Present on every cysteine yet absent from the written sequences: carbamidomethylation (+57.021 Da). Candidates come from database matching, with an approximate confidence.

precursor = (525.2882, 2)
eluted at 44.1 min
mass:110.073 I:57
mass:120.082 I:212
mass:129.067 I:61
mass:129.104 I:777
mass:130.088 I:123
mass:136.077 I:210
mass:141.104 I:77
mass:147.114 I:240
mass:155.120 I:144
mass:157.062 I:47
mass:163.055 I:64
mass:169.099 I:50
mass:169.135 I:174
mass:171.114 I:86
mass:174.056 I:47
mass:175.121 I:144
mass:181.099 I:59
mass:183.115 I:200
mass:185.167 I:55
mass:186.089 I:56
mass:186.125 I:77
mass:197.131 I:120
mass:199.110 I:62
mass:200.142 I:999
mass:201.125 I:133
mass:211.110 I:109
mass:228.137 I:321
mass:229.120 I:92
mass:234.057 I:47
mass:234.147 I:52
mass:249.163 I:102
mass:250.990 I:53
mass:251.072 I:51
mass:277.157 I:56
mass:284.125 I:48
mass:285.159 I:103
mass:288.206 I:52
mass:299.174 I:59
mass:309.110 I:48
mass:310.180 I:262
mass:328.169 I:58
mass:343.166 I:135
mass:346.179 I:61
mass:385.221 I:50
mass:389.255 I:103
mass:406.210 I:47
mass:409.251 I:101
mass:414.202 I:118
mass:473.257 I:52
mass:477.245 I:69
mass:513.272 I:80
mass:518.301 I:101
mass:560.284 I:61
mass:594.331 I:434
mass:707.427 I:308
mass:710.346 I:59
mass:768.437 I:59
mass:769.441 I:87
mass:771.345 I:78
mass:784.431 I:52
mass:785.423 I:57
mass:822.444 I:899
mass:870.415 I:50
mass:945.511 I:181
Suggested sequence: NLDIGQVYK (prob. 99%)
PTMs: none
Formula: C47H76N12O15
Intensity explained: 59%
Source protein: L-aminoadipate-semialdehyde dehydrogenase-phosphopantetheinyl transferase (AASDHPPT, Q9NRN7)
Organism: Homo sapiens
Order not fixed by the main ion series: N1-L2
Fragment annotation:
mass:110.073 I:57 annotation:unassigned
mass:120.082 I:212 annotation:unassigned
mass:129.067 I:61 annotation:unassigned
mass:129.104 I:777 annotation:y1-H2O
mass:130.088 I:123 annotation:y1-NH3
mass:136.077 I:210 annotation:immonium Y
mass:141.104 I:77 annotation:unassigned
mass:147.114 I:240 annotation:y1
mass:155.120 I:144 annotation:unassigned
mass:157.062 I:47 annotation:unassigned
mass:163.055 I:64 annotation:unassigned
mass:169.099 I:50 annotation:unassigned
mass:169.135 I:174 annotation:unassigned
mass:171.114 I:86 annotation:int. IG
mass:174.056 I:47 annotation:unassigned
mass:175.121 I:144 annotation:unassigned
mass:181.099 I:59 annotation:unassigned
mass:183.115 I:200 annotation:unassigned
mass:185.167 I:55 annotation:unassigned
mass:186.089 I:56 annotation:int. GQ
mass:186.125 I:77 annotation:unassigned
mass:197.131 I:120 annotation:unassigned
mass:199.110 I:62 annotation:unassigned
mass:200.142 I:999 annotation:a2
mass:201.125 I:133 annotation:int. LD-CO
mass:211.110 I:109 annotation:b2-NH3
mass:228.137 I:321 annotation:b2
mass:229.120 I:92 annotation:int. LD
mass:234.057 I:47 annotation:unassigned
mass:234.147 I:52 annotation:unassigned
mass:249.163 I:102 annotation:unassigned
mass:250.990 I:53 annotation:unassigned
mass:251.072 I:51 annotation:unassigned
mass:277.157 I:56 annotation:unassigned
mass:284.125 I:48 annotation:unassigned
mass:285.159 I:103 annotation:int. GQV
mass:288.206 I:52 annotation:unassigned
mass:299.174 I:59 annotation:int. IGQ
mass:309.110 I:48 annotation:unassigned
mass:310.180 I:262 annotation:y2
mass:328.169 I:58 annotation:unassigned
mass:343.166 I:135 annotation:b3
mass:346.179 I:61 annotation:unassigned
mass:385.221 I:50 annotation:unassigned
mass:389.255 I:103 annotation:unassigned
mass:406.210 I:47 annotation:unassigned
mass:409.251 I:101 annotation:y3
mass:414.202 I:118 annotation:int. DIGQ
mass:473.257 I:52 annotation:unassigned
mass:477.245 I:69 annotation:unassigned
mass:513.272 I:80 annotation:b5
mass:518.301 I:101 annotation:unassigned
mass:560.284 I:61 annotation:unassigned
mass:594.331 I:434 annotation:y5
mass:707.427 I:308 annotation:unassigned
mass:710.346 I:59 annotation:unassigned
mass:768.437 I:59 annotation:unassigned
mass:769.441 I:87 annotation:unassigned
mass:771.345 I:78 annotation:unassigned
mass:784.431 I:52 annotation:unassigned
mass:785.423 I:57 annotation:unassigned
mass:822.444 I:899 annotation:y7
mass:870.415 I:50 annotation:unassigned
mass:945.511 I:181 annotation:unassigned

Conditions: The biological source of the sample is Homo sapiens. Peptide fragmentation: HCD.